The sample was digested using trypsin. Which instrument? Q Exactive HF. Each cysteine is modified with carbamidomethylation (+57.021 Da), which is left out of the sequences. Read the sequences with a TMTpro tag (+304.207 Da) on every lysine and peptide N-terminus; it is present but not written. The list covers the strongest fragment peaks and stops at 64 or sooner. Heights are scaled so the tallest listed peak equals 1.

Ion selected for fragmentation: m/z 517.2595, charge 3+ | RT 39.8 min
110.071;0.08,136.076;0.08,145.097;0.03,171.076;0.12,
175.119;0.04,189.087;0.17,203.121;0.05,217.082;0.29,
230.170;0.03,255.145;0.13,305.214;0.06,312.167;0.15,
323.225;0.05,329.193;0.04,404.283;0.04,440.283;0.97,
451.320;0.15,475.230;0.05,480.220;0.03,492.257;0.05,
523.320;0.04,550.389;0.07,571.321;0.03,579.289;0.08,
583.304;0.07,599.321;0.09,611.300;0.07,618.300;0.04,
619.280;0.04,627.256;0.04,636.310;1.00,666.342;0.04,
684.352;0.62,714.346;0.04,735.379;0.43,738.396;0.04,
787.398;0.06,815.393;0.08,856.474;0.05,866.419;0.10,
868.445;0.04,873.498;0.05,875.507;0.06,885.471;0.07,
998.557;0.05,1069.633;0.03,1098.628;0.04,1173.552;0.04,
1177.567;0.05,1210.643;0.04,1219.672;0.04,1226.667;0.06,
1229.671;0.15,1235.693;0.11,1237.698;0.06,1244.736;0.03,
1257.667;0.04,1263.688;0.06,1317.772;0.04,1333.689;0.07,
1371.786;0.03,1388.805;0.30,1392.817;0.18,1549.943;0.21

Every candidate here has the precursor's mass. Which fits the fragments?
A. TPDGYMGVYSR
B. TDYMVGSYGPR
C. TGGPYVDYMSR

Option: B; peptide: TDYMVGSYGPR.

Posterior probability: 99%
Peak assignments: 636.310 y6, 684.352 b3, 735.379 y7, 312.167 y3-NH3, 255.145 y2-NH3, 866.419 y8, 579.289 y5, 136.076 imm. Y, 815.393 b4, 787.398 a4, 305.214 whole tag, 492.257 y4, 475.230 y4-NH3, 329.193 y3, 666.342 b3-H2O, 175.119 y1, 618.300 y6-H2O, 619.280 y6-NH3